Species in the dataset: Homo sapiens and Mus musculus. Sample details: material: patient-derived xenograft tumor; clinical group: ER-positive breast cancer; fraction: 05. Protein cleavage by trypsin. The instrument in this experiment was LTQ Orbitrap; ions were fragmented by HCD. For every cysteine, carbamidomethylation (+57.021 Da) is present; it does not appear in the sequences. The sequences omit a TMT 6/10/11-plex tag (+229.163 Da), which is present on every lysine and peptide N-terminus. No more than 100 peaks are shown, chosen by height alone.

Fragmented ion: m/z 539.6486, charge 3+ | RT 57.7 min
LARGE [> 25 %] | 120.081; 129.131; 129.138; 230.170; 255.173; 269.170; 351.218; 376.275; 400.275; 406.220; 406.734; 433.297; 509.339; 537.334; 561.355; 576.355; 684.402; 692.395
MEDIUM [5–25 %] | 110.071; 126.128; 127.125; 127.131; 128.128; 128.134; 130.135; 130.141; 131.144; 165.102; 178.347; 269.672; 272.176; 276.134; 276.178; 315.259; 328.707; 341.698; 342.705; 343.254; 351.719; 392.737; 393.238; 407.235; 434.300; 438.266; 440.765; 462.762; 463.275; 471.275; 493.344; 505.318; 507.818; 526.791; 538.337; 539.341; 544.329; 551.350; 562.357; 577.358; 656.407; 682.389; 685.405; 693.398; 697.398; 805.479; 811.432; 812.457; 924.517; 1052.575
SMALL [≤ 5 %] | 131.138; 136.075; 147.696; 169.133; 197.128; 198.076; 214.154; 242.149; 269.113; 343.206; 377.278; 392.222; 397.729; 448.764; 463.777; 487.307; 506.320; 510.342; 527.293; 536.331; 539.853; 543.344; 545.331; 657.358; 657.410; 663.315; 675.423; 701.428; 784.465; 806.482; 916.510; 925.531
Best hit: IGHFQLMQGK
Probability correct: 99%
Mods: only the fixed ones
Elemental formula: C68[13C]8H123N17[15N]2O17S
Monoisotopic mass: 1615.9274 Da
Mass error: -2.1 ppm
Matched intensity: 71%
Backbone bonds with an ion: 9 of 9
Protein: Isovaleryl-CoA dehydrogenase, mitochondrial (IVD, P26440)
Position in protein: 319-328
Taxon: Homo sapiens
Precursor neutral mass: 1615.924 Da
Residues the ladder does not order: none
Peak annotations: y1 (376.275), y2 (433.297), y3 (561.355), y4 (692.395), y5 (805.479), b1 (343.254), b2 (400.275), b3 (537.334), b3++ (269.170), b4 (684.402), b4++ (342.705), b5 (812.457), b5++ (406.734), b6++ (463.275), y3-H2O (543.344), y3-NH3 (544.329), y6-NH3 (916.510), b5-H2O++ (397.729), a1 (315.259), a3 (509.339), a4 (656.407), a5 (784.465), QL-CO internal (214.154), QL internal (242.149), FQ internal (276.134), imm. H (110.071), imm. F (120.081), tag ion (230.170), reporter (126.128), reporter (127.125), reporter (127.131), reporter (128.128), reporter (128.134), reporter (129.131), reporter (129.138), reporter (130.135), reporter (130.141), reporter (131.138), reporter (131.144), b3++ isotope (269.672), b4++ isotope (343.206), y1 isotope (377.278), b5++ isotope (407.235), y2 isotope (434.300), b6++ isotope (463.777), a3 isotope (510.342), b3 isotope (538.337), b3 2nd isotope (539.341), y3-NH3 isotope (545.331), y3 isotope (562.357), a4 isotope (657.410), b4 isotope (685.405), y4 isotope (693.398), y5 isotope (806.482)